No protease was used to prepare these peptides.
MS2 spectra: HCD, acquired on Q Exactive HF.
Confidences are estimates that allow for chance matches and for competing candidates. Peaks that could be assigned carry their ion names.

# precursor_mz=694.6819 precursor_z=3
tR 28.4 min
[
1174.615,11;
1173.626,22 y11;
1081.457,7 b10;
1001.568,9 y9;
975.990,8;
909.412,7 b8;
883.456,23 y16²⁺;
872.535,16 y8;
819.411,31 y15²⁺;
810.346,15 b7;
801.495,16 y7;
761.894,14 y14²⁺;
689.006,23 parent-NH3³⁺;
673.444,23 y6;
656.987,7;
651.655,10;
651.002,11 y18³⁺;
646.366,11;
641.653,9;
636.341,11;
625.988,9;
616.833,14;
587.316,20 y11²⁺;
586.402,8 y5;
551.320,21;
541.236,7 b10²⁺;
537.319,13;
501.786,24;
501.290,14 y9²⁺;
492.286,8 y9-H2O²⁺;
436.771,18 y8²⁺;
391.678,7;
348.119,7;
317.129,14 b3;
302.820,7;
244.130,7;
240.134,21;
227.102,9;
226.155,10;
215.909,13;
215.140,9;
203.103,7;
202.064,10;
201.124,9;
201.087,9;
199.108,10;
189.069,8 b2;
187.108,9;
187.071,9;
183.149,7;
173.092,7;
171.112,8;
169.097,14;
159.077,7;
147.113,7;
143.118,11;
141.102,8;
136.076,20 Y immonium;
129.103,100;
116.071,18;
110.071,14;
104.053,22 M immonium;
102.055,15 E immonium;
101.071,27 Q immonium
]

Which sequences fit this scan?
  MGQKDSYVGDEAQSKRGIL - 99%